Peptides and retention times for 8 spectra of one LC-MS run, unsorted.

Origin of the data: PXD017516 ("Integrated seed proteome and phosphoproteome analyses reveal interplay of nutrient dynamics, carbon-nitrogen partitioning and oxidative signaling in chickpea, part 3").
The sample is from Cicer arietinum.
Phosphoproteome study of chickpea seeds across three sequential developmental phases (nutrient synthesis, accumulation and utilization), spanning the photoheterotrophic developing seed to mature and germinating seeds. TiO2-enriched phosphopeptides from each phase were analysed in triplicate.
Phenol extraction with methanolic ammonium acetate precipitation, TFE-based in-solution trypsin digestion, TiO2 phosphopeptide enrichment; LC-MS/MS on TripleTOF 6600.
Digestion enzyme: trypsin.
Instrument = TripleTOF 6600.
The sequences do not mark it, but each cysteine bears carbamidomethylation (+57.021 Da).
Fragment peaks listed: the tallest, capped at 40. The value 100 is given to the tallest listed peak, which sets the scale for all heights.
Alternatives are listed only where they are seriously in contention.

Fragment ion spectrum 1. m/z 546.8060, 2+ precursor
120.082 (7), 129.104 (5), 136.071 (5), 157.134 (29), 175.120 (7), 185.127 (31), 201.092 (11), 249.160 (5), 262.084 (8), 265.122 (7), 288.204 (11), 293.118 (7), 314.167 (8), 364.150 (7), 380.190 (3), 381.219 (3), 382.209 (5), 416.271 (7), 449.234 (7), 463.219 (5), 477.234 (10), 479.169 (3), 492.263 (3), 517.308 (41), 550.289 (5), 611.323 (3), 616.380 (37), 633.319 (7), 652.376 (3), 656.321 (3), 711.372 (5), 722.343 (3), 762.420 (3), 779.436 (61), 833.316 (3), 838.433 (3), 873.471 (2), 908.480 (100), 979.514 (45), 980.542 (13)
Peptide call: IAEYVTQLR
Assignment confidence: 0.99
Identified fragments: 157.134 [a2+]; 175.120 [y1+]; 185.127 [b2+]; 288.204 [y2+]; 314.167 [b3+]; 364.150 [internal-AEY]; 381.219 [y6-H2O++]; 463.219 [internal-AEYV]; 477.234 [b4+]; 517.308 [y4+]; 616.380 [y5+]; 762.420 [y6-NH3+]; 779.436 [y6+]; 908.480 [y7+]; 979.514 [y8+]
RT (min): 24.7

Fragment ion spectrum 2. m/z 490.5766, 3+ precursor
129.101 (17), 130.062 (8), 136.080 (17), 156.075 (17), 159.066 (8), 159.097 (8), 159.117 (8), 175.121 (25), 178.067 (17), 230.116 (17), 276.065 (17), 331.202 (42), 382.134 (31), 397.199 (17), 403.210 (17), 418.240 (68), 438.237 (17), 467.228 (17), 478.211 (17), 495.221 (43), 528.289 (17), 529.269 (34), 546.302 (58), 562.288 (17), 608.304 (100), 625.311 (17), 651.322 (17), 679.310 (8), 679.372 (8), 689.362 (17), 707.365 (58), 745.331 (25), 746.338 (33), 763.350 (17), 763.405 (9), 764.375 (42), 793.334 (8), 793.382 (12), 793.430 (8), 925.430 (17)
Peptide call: EDHLIVGCQSGVR
Assignment confidence: 0.99
Identified fragments: 175.121 [y1+]; 331.202 [y3+]; 382.134 [b3+]; 418.240 [y4+]; 495.221 [b4+]; 528.289 [y5-H2O+]; 529.269 [y5-NH3+]; 546.302 [y5+]; 608.304 [b5+]; 679.372 [a6+]; 689.362 [b6-H2O+]; 707.365 [b6+]; 745.331 [y7-H2O+]; 746.338 [y7-NH3+]; 763.350 [y7+]
RT (min): 20.6

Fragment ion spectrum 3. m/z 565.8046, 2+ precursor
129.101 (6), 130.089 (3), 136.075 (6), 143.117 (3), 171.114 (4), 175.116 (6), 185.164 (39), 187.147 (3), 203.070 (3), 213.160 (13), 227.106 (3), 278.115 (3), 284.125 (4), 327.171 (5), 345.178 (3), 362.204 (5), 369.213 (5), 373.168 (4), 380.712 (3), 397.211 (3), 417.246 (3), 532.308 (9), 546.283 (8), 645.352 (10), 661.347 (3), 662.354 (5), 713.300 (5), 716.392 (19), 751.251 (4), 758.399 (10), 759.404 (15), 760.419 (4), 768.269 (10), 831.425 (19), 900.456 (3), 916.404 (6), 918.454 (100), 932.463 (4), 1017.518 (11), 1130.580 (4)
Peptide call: IVSDAVEIER
Assignment confidence: 0.99
Identified fragments: 143.117 [internal-AV-CO]; 171.114 [internal-AV]; 175.116 [y1+]; 185.164 [a2+]; 213.160 [b2+]; 373.168 [internal-VSDA]; 397.211 [b4-H2O+]; 417.246 [y3+]; 546.283 [y4+]; 645.352 [y5+]; 716.392 [y6+]; 831.425 [y7+]; 900.456 [y8-H2O+]; 918.454 [y8+]; 1017.518 [y9+]
RT (min): 22.5

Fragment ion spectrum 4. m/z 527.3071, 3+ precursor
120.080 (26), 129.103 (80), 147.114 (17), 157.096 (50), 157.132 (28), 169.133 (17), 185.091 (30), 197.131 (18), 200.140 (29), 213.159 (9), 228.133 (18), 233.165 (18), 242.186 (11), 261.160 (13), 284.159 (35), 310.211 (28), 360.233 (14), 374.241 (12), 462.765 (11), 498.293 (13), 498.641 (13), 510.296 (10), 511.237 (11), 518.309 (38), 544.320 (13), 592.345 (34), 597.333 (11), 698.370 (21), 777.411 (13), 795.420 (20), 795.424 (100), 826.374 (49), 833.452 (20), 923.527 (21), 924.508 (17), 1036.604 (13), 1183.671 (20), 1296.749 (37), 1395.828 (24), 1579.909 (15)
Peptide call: SPVLFLKPTSSYLK
Assignment confidence: 0.99
Identified fragments: 120.080 [imm F]; 129.103 [y1-H2O+]; 147.114 [y1+]; 157.096 [a2+]; 169.133 [internal-PV-CO]; 185.091 [b2+]; 197.131 [internal-PV]; 213.159 [internal-VL]; 233.165 [internal-LF-CO]; 242.186 [y2-H2O+]; 261.160 [internal-LF]; 284.159 [b3+]; 310.211 [internal-PVL]; 374.241 [internal-LFL]; 510.296 [y4+]; 544.320 [b5+]; 592.345 [y10++]; 597.333 [y5+]; 698.370 [y6+]; 777.411 [y7-H2O+]; 795.424 [y7+]; 923.527 [y8+]; 1036.604 [y9+]; 1183.671 [y10+]; 1296.749 [y11+]; 1395.828 [y12+]; 1579.909 [precursor+]
RT (min): 29.8

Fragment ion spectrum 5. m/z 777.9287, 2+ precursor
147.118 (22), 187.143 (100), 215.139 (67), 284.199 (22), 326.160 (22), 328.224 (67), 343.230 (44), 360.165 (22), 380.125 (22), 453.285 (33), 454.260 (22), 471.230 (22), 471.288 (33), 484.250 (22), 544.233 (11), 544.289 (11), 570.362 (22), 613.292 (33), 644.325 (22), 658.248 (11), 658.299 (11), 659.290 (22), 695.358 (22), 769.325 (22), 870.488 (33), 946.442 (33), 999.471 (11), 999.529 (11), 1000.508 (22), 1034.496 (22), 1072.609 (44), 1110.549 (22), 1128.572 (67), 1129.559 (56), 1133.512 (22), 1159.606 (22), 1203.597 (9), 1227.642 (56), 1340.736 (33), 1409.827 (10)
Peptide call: TILVEEWNVQPVK
Assignment confidence: 0.99
Identified fragments: 187.143 [a2+]; 215.139 [b2+]; 328.224 [b3+]; 343.230 [y3+]; 453.285 [y4-H2O+]; 471.288 [y4+]; 570.362 [y5+]; 870.488 [y7+]; 999.529 [y8+]; 1110.549 [y9-H2O+]; 1128.572 [y9+]; 1227.642 [y10+]; 1340.736 [y11+]
RT (min): 31.6

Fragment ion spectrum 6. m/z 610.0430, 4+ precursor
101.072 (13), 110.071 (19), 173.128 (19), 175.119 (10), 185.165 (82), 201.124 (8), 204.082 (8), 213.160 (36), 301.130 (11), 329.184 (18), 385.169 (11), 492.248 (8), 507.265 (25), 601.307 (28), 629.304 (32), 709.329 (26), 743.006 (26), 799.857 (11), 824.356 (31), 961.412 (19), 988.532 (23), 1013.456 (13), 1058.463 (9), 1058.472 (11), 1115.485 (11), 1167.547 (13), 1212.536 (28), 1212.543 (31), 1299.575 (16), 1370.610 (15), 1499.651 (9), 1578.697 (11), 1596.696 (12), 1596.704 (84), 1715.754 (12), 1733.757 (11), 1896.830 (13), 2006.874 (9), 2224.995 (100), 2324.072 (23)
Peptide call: IVSLQYHPEASPGPHDSDNAFR
Assignment confidence: 0.99
Identified fragments: 101.072 [imm Q]; 110.071 [imm H]; 173.128 [internal-SL-CO]; 175.119 [y1+]; 185.165 [a2+]; 201.124 [internal-SL]; 213.160 [b2+]; 301.130 [internal-YH]; 329.184 [internal-SLQ]; 385.169 [internal-PEAS]; 492.248 [internal-SLQY]; 507.265 [y4+]; 709.329 [y6+]; 824.356 [y7+]; 961.412 [y8+]; 1058.463 [y9+]; 1115.485 [y10+]; 1212.536 [y11+]; 1299.575 [y12+]; 1370.610 [y13+]; 1499.651 [y14+]; 1578.697 [y15-H2O+]; 1596.704 [y15+]; 1715.754 [y16-H2O+]; 1733.757 [y16+]; 1896.830 [y17+]; 2006.874 [y18-H2O+]; 2224.995 [y20+]; 2324.072 [y21+]
RT (min): 24.4

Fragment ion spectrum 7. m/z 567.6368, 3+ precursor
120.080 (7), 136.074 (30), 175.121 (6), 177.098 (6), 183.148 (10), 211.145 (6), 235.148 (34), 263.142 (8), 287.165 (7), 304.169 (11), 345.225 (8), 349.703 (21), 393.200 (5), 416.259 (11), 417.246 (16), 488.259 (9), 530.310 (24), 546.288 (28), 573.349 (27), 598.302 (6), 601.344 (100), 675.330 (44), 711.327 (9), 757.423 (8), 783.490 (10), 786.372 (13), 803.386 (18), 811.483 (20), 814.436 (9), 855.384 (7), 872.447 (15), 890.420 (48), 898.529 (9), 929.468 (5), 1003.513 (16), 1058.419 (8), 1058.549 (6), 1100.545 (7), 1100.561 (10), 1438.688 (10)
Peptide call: FRPSIPLSQEELER
Assignment confidence: 0.99
Identified fragments: 120.080 [imm F]; 175.121 [y1+]; 183.148 [internal-IP-CO]; 211.145 [internal-IP]; 349.703 [b6++]; 393.200 [y6-H2O++]; 417.246 [y3+]; 488.259 [b4+]; 546.288 [y4+]; 573.349 [a5+]; 601.344 [b5+]; 675.330 [y5+]; 783.490 [a7+]; 786.372 [y6-NH3+]; 803.386 [y6+]; 811.483 [b7+]; 890.420 [y7+]; 1003.513 [y8+]; 1100.561 [y9+]
RT (min): 27.3

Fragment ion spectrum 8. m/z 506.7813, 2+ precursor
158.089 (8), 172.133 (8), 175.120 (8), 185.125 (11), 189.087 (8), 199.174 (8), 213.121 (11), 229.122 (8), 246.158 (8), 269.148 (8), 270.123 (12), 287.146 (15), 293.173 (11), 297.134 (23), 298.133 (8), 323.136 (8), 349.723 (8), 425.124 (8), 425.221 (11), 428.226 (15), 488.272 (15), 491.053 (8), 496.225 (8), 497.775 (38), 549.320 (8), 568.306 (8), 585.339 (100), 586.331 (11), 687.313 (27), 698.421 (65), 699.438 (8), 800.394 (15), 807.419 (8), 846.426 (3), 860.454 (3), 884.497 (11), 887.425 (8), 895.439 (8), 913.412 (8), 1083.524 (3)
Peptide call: QWLPELAR
Assignment confidence: 0.99
Identified fragments: 175.120 [y1+]; 246.158 [y2+]; 287.146 [a2+]; 293.173 [y5++]; 297.134 [b2-H2O+]; 428.226 [b3+]; 497.775 [precursor-H2O++]; 568.306 [y5-NH3+]; 585.339 [y5+]; 698.421 [y6+]; 884.497 [y7+]
RT (min): 30.2